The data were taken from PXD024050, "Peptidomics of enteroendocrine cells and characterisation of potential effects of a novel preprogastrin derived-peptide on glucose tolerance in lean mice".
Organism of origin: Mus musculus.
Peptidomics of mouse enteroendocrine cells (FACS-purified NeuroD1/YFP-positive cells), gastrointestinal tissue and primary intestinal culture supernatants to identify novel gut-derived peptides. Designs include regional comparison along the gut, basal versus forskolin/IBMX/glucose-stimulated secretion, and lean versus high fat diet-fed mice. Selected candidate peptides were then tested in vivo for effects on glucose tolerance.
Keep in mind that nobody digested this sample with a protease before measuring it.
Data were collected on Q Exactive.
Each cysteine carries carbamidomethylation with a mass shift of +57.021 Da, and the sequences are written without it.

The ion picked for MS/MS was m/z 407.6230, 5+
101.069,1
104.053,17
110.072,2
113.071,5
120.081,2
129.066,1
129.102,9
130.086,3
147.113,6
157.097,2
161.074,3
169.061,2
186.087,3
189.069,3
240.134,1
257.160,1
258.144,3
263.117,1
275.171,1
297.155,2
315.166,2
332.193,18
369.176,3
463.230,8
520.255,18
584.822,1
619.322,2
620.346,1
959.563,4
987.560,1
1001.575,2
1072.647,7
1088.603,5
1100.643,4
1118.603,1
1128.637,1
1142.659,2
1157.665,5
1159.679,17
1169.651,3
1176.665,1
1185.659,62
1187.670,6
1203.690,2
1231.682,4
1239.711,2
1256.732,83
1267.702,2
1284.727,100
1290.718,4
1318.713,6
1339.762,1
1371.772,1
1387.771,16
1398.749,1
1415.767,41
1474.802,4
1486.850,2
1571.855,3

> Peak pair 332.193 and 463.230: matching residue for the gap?
The residue matching the gap of 131.037 is methionine (M), residue mass 131.040.

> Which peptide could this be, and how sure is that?
- PSIVGRPRHQGVMVGMGQK (prob. 0.98)

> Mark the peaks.
147.113 = y1, 275.171 = y2, 332.193 = y3, 463.230 = y4, 520.255 = y5, 619.322 = y6, 1128.637 = b10, 1185.659 = b11, 1284.727 = b12, 1415.767 = b13, 1571.855 = b15, 129.102 = y1-H2O, 130.086 = y1-NH3, 257.160 = y2-H2O, 258.144 = y2-NH3, 315.166 = y3-NH3, 584.822 = b11-NH3²⁺, 1267.702 = b12-NH3, 1398.749 = b13-NH3, 157.097 = a2, 1100.643 = a10, 1157.665 = a11, 1256.732 = a12, 1387.771 = a13, 161.074 = GM-CO internal, 186.087 = QG internal, 189.069 = GM internal, 104.053 = Imm-M, 110.072 = Imm-H

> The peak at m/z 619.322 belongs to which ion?
Ion: y6. m/z: 619.322. Corresponds to the last 6 residues (VGMGQK), charge 1+.

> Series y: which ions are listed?
y1, y2, y3, y4, y5 and y6.

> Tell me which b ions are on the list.
b10, b11, b12, b13 and b15.

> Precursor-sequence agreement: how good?
Error in ppm: +0.5 (calculated m/z 407.6228).